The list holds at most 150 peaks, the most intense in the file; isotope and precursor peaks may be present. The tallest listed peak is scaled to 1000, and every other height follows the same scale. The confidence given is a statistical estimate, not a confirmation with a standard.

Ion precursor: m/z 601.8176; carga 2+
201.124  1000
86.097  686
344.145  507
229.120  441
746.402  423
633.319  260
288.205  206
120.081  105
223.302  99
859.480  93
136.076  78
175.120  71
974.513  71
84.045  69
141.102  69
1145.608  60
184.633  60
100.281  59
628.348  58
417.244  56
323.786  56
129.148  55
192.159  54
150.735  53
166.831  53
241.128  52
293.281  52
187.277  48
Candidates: {"DLDIISEELR": "99%"}
Chemical formula: C51H87N13O20 | Mass error: +1.3 ppm | Matched intensity: 79% | Bond coverage: 7 of 9 | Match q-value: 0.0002
Peaks accounted for: 175.120 -> y1, 288.205 -> y2, 417.244 -> y3, 633.319 -> y5, 746.402 -> y6, 859.480 -> y7, 974.513 -> y8, 229.120 -> b2, 344.145 -> b3, 201.124 -> a2, 84.045 -> imm E-H2O, 86.097 -> imm L/I

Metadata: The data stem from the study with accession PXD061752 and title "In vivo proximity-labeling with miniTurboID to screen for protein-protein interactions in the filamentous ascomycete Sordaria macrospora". Sample species: Sordaria macrospora. Recorded for this sample: material: mycelium, biotin affinity-enriched proteins; medium: Biomalt maize medium. The proteins had been digested by trypsin. These spectra were measured on Q Exactive HF. Peaks come from MaxQuant's processed lists, in which most multiply charged fragments are given as 1+.